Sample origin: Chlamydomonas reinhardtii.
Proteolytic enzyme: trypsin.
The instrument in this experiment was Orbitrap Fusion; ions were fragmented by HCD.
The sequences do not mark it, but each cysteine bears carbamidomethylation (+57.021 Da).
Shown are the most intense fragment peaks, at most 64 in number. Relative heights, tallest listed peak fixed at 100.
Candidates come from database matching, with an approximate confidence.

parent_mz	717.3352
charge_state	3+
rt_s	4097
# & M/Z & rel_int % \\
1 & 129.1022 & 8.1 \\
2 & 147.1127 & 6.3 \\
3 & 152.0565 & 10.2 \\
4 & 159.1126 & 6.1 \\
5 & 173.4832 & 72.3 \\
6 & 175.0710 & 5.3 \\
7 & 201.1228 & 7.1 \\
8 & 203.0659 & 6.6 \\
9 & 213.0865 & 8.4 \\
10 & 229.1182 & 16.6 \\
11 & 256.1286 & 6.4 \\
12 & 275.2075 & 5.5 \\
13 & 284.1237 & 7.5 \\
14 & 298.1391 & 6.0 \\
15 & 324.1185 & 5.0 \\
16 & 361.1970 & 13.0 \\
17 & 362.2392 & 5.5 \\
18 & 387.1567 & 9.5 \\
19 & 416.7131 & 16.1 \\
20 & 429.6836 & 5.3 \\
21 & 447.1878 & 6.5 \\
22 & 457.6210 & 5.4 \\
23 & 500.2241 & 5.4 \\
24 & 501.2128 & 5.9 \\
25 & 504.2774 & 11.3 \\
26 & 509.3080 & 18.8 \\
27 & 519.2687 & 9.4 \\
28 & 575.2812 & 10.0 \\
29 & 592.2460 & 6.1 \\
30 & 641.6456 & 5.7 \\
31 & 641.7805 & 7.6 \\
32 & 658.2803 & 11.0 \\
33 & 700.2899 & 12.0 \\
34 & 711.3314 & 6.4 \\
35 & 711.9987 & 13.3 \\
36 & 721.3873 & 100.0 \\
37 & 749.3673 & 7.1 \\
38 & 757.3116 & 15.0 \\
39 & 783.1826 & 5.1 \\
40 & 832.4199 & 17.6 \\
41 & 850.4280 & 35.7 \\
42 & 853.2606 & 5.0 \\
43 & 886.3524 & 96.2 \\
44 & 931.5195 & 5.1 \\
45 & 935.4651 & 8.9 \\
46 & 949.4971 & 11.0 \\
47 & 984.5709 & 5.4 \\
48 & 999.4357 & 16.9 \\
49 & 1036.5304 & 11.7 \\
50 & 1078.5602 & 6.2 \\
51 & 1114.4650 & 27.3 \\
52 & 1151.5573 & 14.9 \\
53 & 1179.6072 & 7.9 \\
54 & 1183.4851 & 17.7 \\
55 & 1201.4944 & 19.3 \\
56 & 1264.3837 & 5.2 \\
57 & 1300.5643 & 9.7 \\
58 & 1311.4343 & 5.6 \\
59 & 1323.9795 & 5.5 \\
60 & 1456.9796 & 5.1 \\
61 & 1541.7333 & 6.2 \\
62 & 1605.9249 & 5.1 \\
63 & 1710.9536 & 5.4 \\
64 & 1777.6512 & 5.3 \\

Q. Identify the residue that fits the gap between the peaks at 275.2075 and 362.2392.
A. A gap of 87.0317 fits serine (S), residue mass 87.0320.

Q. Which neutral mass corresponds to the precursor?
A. Mass (neutral) 2148.984 Da, computed as (m/z − 1.00728) × 3.

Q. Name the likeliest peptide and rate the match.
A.
  (ac)-ADGREEGEIDSVEPDFSKK, 0.99

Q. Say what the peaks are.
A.
mz,ion
721.3873,y6
886.3524,b8
850.4280,y7
1114.4650,b10
1201.4944,b11
509.3080,y4
1183.4851,b11-H2O
832.4199,y7-H2O
999.4357,b9
229.1182,int(ID)
416.7131,y7-H2O++
757.3116,b7
1151.5573,y10
361.1970,y6++
700.2899,b6
1036.5304,y9
949.4971,y8
575.2812,int(PDFSK)
1300.5643,b12
213.0865,int(PD)
129.1022,y1-H2O
641.7805,b12-H2O++
201.1228,int(ID-CO)
203.0659,int(DS)
447.1878,int(PDFS)
711.3314,p-H2O+++
147.1127,y1
592.2460,b11-H2O++
362.2392,y3
275.2075,y2
500.2241,b9++
175.0710,int(DS-CO)

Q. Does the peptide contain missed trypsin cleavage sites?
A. 2 left uncut: after R4 and K18.